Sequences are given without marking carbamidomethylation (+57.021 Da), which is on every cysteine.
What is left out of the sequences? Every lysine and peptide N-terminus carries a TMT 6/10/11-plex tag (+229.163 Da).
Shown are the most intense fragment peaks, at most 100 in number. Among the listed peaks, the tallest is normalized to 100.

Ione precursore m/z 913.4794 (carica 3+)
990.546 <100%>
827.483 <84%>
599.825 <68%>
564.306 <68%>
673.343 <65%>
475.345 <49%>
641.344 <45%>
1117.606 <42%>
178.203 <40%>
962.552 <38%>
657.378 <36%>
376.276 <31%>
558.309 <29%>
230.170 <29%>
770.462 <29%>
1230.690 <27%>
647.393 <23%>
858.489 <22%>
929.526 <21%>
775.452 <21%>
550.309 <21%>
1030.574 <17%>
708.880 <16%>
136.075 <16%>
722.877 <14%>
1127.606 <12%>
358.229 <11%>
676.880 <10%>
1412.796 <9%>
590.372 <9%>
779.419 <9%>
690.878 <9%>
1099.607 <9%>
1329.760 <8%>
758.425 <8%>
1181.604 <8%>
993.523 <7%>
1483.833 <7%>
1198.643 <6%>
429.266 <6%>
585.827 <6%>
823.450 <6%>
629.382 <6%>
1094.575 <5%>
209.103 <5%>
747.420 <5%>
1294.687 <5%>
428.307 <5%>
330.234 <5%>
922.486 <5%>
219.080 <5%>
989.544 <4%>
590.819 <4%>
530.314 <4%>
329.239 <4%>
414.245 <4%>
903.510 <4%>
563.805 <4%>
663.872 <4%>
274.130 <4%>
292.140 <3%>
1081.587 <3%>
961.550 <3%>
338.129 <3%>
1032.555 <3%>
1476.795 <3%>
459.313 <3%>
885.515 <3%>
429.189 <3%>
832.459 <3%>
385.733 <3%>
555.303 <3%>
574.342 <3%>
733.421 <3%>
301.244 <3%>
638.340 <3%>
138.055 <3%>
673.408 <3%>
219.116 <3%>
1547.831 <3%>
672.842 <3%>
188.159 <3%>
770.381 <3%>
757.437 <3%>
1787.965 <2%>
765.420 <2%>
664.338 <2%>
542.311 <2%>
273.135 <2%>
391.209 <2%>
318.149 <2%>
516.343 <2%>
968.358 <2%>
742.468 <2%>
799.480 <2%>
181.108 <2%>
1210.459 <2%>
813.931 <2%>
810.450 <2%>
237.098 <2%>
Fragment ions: y1 at 376.276, y2 at 475.345, y3 at 590.372, y4 at 647.393, y5 at 775.452, y6 at 922.486, y7 at 993.523, y8 at 1094.575, y9 at 1181.604, y10 at 1294.687, b1 at 358.229, b2 at 429.266, b3 at 558.309, b4 at 657.378, b5 at 770.462, b6 at 827.483, b7 at 990.546, b8 at 1127.606, b8^2 at 564.306, b9 at 1198.643, b9^2 at 599.825, b10^2 at 673.343, b11^2 at 722.877, b12^2 at 779.419, y4-H2O at 629.382, y5-H2O at 757.437, y5-NH3 at 758.425, y6-CH4SO at 858.489, y7-CH4SO at 929.526, y8-CH4SO at 1030.574, y9-CH4SO at 1117.606, y10-CH4SO at 1230.690, y11-CH4SO at 1329.760, y12-CH4SO at 1476.795, y13-CH4SO at 1547.831, b6-NH3 at 810.450, b8-H2O^2 at 555.303, b9-H2O^2 at 590.819, b10-H2O^2 at 664.338, b13-H2O^2 at 813.931, a1 at 330.234, a3 at 530.314, a5 at 742.468, a7 at 962.552, a8 at 1099.607, int HA-CO at 181.108, int HA at 209.103, int AM(ox) at 219.080, int AM(ox)V at 318.149, int GYHA at 429.189, immonium Y at 136.075, intact tag at 230.170
Possible sequences:
* QAEVLGYHAM(ox)VLSTAM(ox)QGDVK: 0.99
Elemental formula: C113[13C]8H198N28[15N]2O37S2 | Calculated monoisotopic mass: 2737.4185 Da | Bond coverage: 20 of 20 | Precursor neutral mass: 2737.416 Da

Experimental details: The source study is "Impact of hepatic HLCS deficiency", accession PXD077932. The sample was prepared from Mus musculus. Study of how liver-specific loss of the biotin ligase Hlcs, which removes all biotin-dependent carboxylation, changes the liver proteome. Livers of 24 h fasted Hlcs floxed mice injected with eGFP (control) or iCre virus were pooled in one TMT 10-plex set and fractionated into 24 fractions. The sample: run type: fraction series; material: liver; genotype: Hlcs floxed; time: 24 h fasted; tmt mix: eGFP-injected control and iCre-injected Hlcs liver knockout; fraction: 5. The proteins had been digested by trypsin. Instrument: Orbitrap Fusion Lumos, HCD.